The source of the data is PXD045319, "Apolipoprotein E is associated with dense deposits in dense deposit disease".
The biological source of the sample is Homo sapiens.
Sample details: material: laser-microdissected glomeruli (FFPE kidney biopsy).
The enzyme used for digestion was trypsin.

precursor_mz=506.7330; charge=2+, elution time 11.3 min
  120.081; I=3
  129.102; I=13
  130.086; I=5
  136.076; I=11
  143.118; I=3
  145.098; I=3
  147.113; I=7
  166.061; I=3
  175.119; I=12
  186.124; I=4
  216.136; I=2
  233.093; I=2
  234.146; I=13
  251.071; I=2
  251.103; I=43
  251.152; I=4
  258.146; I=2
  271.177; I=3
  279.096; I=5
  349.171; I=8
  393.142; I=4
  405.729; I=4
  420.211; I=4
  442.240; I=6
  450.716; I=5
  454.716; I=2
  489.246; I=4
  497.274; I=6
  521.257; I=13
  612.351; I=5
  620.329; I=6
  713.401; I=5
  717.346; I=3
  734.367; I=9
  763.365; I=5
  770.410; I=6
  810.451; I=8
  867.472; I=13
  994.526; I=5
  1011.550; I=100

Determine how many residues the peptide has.
It has 9 residues.

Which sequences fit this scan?
DYNVTAN(+0.98)SK (99%)

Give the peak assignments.
m/z 147.113: y1
m/z 234.146: y2
m/z 349.171: y3
m/z 420.211: y4
m/z 521.257: y5
m/z 620.329: y6
m/z 734.367: y7
m/z 279.096: b2
m/z 393.142: b3
m/z 129.102: y1-H2O
m/z 130.086: y1-NH3
m/z 216.136: y2-H2O
m/z 717.346: y7-NH3
m/z 251.103: a2
m/z 136.076: Y immonium

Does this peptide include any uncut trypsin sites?
There are none.

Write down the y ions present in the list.
y1, y2, y3, y4, y5, y6 and y7.

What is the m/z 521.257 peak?
That peak, m/z 521.257, is y5: the last 5 residues (TANSK), charge 1+.